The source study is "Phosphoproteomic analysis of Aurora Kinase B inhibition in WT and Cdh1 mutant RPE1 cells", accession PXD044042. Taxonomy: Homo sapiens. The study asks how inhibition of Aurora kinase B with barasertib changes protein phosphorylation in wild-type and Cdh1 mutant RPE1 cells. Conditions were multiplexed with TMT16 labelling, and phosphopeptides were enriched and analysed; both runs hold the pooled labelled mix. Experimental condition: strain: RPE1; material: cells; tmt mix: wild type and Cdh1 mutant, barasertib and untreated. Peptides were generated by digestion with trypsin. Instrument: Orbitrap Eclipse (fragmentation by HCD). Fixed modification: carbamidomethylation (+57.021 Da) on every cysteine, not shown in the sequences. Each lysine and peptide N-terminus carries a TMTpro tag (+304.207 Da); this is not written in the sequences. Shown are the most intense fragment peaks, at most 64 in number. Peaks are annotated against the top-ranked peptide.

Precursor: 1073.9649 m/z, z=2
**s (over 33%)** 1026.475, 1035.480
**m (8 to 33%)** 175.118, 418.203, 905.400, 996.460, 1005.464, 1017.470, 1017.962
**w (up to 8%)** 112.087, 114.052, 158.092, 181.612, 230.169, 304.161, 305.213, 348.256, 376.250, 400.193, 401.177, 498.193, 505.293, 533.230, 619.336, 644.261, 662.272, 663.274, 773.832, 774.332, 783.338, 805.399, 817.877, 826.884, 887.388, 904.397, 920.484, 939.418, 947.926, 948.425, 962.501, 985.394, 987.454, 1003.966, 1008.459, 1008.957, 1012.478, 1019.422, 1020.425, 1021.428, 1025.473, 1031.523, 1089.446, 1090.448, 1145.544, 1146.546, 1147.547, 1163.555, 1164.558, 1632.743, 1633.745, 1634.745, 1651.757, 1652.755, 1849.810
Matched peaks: 418.203 = y(3); 175.118 = y(1); 904.397 = y(7); 376.250 = b(1); 533.230 = y(4); 401.177 = y(3)-NH3; 662.272 = y(5); 505.293 = b(2); 805.399 = b(5); 304.161 = y(2); 1145.544 = b(8)-H3PO4; 305.213 = cleaved tag; 348.256 = a(1); 619.336 = b(3); 158.092 = y(1)-NH3; 1019.422 = y(8); 644.261 = y(5)-H2O; 112.087 = R-NH3 immonium; 400.193 = y(3)-H2O
Sequence: AENGERS[Phospho]DLEEDNER
Match probability: 99%
Modifications: phosphorylation on S7
Chemical formula: C75[13C]7H133N24[15N]2O39P
Monoisotopic mass: 2145.9136 Da
Bond coverage: 11 of 14
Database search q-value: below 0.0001
From protein: Zinc finger CCCH domain-containing protein 15 (ZC3H15, Q8WU90)
Protein positions: 375-389
Organism: Homo sapiens
Stretches of unproven order: G4-E5, R6-S7, L9-E10